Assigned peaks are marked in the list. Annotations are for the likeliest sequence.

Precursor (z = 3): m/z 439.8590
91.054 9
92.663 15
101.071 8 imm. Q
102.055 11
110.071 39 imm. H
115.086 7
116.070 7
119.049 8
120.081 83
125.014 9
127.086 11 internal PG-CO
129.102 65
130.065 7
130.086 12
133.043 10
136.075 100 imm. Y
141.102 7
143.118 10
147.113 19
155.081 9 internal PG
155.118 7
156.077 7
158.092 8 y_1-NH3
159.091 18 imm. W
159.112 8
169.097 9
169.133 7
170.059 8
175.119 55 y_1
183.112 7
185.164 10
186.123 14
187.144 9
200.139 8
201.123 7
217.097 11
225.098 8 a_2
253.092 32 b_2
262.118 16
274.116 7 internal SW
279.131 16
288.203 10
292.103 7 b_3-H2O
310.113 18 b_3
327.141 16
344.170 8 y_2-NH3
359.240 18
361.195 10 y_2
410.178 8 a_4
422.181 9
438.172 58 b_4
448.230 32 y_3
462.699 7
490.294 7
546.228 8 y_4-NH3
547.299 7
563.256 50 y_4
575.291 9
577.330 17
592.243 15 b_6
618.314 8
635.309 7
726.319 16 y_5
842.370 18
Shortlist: {"DHGQPGYN[+0.9840]SWR": "very high"}
Mods: deamidation on N8 | Precursor error: +1.3 ppm | Bonds covered: 8 of 10 | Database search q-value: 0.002 | Protein match: Lactoperoxidase (LPO, P22079) | Species: Homo sapiens | Measured neutral mass: 1316.555 Da | Order not shown by the fragments: D1-H2, P5-G6

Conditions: The origin of the sample is Homo sapiens. Conditions of this sample: material: saliva. The peptides come from proteins digested with trypsin. Mass spectrometer: Q Exactive. Fragmentation method: HCD.